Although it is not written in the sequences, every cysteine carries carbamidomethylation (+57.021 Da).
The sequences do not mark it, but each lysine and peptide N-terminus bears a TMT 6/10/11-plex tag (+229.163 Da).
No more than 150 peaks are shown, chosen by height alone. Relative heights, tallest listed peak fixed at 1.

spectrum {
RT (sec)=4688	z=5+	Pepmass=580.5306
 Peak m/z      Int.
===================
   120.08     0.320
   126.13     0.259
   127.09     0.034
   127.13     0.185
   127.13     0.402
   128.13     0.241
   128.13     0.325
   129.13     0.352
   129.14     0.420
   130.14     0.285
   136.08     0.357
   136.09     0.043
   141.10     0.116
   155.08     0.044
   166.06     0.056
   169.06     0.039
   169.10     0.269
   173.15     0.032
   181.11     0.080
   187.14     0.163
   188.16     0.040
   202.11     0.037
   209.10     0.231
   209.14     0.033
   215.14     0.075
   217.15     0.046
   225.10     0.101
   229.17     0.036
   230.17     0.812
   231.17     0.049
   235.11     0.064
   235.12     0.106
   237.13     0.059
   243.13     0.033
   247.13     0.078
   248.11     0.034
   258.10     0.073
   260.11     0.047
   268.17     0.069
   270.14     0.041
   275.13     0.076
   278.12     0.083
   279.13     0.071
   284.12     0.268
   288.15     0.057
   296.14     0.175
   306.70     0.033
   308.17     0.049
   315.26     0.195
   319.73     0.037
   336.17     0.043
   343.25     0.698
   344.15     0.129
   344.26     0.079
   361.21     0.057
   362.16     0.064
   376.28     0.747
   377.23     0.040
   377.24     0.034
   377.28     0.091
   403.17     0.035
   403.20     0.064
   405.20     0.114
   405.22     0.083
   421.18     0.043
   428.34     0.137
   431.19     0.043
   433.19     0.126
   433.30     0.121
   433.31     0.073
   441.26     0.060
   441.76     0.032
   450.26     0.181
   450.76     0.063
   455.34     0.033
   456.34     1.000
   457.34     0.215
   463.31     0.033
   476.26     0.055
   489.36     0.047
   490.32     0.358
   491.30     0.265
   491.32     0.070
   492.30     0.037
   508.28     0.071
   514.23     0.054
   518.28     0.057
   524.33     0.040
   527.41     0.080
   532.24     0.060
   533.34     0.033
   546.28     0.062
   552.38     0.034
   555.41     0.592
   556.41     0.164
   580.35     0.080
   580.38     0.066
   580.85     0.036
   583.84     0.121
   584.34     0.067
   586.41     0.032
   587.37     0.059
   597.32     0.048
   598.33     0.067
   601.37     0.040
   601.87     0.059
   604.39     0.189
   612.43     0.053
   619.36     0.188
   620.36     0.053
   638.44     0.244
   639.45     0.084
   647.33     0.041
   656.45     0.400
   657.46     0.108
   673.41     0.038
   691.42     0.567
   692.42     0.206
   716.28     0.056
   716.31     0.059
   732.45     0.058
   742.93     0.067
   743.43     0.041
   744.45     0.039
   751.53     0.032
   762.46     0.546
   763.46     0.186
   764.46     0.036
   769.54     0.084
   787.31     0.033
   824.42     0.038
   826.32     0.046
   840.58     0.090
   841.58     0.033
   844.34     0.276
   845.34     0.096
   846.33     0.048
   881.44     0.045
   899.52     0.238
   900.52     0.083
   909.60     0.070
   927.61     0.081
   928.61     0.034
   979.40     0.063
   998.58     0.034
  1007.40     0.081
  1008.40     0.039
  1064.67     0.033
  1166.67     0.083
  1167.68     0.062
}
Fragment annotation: 376.28 y1 +K, 491.30 y2 +D, 604.39 y3 +L, 691.42 y4 +S, 762.46 y5 +A, 899.52 y6 +H, 450.26 y6 2+, 998.58 y7 +V, 1166.67 y9 +PA, 583.84 y9 2+, 343.25 b1 +L, 456.34 b2 +L, 555.41 b3 +V, 656.45 b4 +T, 769.54 b5 +L, 840.58 b6 +A, 927.61 b7 +S, 1064.67 b8 +H, 601.37 b9 2+ +H, 742.93 b12 2+ +PAD, 673.41 y4-H2O, 744.45 y5-H2O, 441.26 y6-H2O 2+, 638.44 b4-H2O, 751.53 b5-H2O, 909.60 b7-H2O, 315.26 a1, 428.34 a2, 527.41 a3, 141.10 internal PA-CO, 169.10 internal PA, 181.11 internal HA-CO, 187.14 internal TL-CO, 209.10 internal HA, 209.14 internal VH-CO, 215.14 internal TL, 225.10 internal SH, 235.12 internal HP, 237.13 internal VH, 247.13 internal HH-CO, 268.17 internal PAV, 270.14 internal TPA, 275.13 internal HH, 278.12 internal ASH-H2O, 284.12 internal PAD, 296.14 internal ASH, 308.17 internal AVH, 344.15 internal SHH-H2O, 362.16 internal SHH, 405.22 internal PAVH, 421.18 internal HPAD, 431.19 internal PADF, 433.19 internal ASHH, 476.26 internal PAVHA, 532.24 internal PADFT, 120.08 immonium F, 230.17 cleaved tag, 126.13 reporter, 127.13 reporter, 127.13 reporter, 128.13 reporter, 128.13 reporter, 129.13 reporter, 129.14 reporter, 130.14 reporter, 231.17 cleaved tag isotope, 344.26 b1 isotope, 377.28 y1 isotope, 441.76 y6-H2O 2+ isotope, 450.76 y6 2+ isotope, 457.34 b2 isotope, 492.30 y2 isotope, 556.41 b3 isotope, 584.34 y9 2+ isotope, 601.87 b9 2+ isotope, 639.45 b4-H2O isotope, 657.46 b4 isotope, 692.42 y4 isotope, 743.43 b12 2+ isotope, 763.46 y5 isotope, 764.46 y5 2nd isotope, 841.58 b6 isotope, 900.52 y6 isotope, 928.61 b7 isotope, 1167.68 y9 isotope
Top candidate: LLVTLASHHPADFTPAVHASLDK
Confidence in the match: confident, 99%

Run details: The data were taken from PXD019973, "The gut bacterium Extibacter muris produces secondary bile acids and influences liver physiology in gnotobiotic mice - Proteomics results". The sample originates from Mus musculus. Sample details: material: liver. Proteins were cut into peptides with trypsin. The peptides were measured on Q Exactive HF.